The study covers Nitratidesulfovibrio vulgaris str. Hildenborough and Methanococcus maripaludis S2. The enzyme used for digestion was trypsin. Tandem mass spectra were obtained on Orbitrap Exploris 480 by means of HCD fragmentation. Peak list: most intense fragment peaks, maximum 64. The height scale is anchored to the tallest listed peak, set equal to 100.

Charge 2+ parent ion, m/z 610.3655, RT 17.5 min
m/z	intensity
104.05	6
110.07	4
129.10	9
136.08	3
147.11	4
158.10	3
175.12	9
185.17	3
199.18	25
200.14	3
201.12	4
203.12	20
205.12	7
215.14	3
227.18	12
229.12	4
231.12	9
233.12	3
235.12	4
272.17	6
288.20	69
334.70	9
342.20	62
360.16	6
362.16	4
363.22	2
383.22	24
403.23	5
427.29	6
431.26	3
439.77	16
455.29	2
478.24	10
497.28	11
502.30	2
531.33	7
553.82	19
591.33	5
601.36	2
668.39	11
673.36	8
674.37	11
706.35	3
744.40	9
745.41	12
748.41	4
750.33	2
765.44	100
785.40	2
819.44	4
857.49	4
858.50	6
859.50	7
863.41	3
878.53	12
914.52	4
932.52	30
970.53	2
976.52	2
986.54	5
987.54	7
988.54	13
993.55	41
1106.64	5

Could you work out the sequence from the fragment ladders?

The precursor ion at m/z 610.3655 carries charge 2+, so its neutral mass is 1218.716 Da.

y ions in order from the C-terminus, measured from water plus a proton (19.018):
y1 175.12: +156.10 = R
y2 288.20: +113.08 = L/I
y3 403.23: +115.03 = D
y4 531.33: +128.10 = K
y5 668.39: +137.06 = H
y6 765.44: +97.05 = P
y7 878.53: +113.09 = L/I
y8 993.55: +115.02 = D
y9 1106.64: +113.09 = L/I
Between the last y ion and the whole peptide (MH+): 113.08 = L/I

The b ions, taken from the N-terminus, build up from a proton (1.007):
b2 227.18: +226.17 = maybe L/I + L/I
b3 342.20: +115.02 = D
b4 455.29: +113.09 = L/I
b 932.52: +477.23 = an unread stretch
What is left from the last b ion to MH+ less water: 269.19 = a gap that may be L/I + R (this step gives no order)

Answer: the peptide is ILDLPHKDLR, with calculated mass 1218.708 Da. Caveat: nothing in these steps tells L from I.

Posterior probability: 0.99
Fragment matches:
175.12  y1+ +R
288.20  y2+ +L
403.23  y3+ +D
531.33  y4+ +K
668.39  y5+ +H
334.70  y5++
765.44  y6+ +P
383.22  y6++
878.53  y7+ +L
439.77  y7++
993.55  y8+ +D
497.28  y8++
1106.64  y9+ +L
553.82  y9++
227.18  b2+ +IL
342.20  b3+ +D
455.29  b4+ +L
932.52  b8+
748.41  y6-NH3+
976.52  y8-NH3+
914.52  b8-H2O+
199.18  a2+
427.29  a4+
601.36  precursor-H2O++
201.12  internal LD-CO
229.12  internal LD
235.12  internal PH
363.22  internal PHK
478.24  internal PHKD
591.33  internal PHKDL
110.07  immonium H
Likely interfering peptide: MVELAGNAGQVK, 2+, precursor 608.82. Ions: y1+ 147.11, b2+ 231.12, b3+ 360.16, y4+ 431.26, y5+ 502.30, y7+ 673.36, y8+ 744.40, y9+ 857.49, y10+ 986.54